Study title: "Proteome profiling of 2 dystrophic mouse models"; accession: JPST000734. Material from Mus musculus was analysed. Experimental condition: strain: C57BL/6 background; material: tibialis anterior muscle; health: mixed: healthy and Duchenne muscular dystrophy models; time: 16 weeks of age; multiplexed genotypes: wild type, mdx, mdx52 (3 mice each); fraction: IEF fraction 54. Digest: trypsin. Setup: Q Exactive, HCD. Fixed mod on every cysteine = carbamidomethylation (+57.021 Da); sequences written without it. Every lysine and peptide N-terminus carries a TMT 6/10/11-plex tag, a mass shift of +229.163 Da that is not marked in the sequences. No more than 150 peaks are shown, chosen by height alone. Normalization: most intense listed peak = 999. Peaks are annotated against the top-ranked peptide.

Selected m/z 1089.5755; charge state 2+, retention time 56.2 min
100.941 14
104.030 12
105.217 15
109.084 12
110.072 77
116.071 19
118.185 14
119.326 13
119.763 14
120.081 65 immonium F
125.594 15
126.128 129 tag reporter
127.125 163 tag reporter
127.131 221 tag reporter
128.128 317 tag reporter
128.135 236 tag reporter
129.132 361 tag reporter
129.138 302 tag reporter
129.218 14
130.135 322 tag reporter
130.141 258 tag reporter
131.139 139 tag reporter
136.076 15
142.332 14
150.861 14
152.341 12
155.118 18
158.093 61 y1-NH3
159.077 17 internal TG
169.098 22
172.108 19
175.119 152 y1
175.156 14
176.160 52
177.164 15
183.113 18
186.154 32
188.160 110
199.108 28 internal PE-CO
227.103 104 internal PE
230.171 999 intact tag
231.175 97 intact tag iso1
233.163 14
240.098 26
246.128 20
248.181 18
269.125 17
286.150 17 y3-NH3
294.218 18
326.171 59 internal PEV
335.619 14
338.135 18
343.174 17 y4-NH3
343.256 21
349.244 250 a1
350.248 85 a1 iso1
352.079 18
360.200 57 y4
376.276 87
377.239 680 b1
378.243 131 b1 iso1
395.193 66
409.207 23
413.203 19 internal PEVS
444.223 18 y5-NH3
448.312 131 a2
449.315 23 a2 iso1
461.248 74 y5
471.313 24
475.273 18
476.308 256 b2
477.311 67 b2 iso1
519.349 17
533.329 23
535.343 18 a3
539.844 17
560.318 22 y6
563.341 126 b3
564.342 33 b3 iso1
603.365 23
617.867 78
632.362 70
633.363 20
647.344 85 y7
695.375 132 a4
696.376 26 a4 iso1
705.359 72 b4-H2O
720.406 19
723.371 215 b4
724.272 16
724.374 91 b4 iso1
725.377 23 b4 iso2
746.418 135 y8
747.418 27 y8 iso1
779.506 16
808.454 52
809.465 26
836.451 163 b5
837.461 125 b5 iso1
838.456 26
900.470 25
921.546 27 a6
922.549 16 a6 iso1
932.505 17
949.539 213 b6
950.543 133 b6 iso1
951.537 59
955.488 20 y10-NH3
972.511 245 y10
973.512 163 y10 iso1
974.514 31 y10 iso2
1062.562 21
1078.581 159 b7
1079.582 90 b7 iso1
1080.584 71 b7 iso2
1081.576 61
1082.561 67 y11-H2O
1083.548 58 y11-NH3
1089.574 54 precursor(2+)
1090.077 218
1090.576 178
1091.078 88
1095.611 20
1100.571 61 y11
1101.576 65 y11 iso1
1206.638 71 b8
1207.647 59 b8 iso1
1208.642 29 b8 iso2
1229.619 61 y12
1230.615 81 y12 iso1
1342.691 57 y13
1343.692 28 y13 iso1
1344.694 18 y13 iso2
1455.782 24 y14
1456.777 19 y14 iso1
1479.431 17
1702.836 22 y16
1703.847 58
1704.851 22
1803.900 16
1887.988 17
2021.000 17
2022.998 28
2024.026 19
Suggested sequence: FVSCLLEQPEVSVTGAGR
Reliability: very high, 99%
Error: +0.5 ppm | Matched intensity: 80% | Cleavages seen: 14 of 17 | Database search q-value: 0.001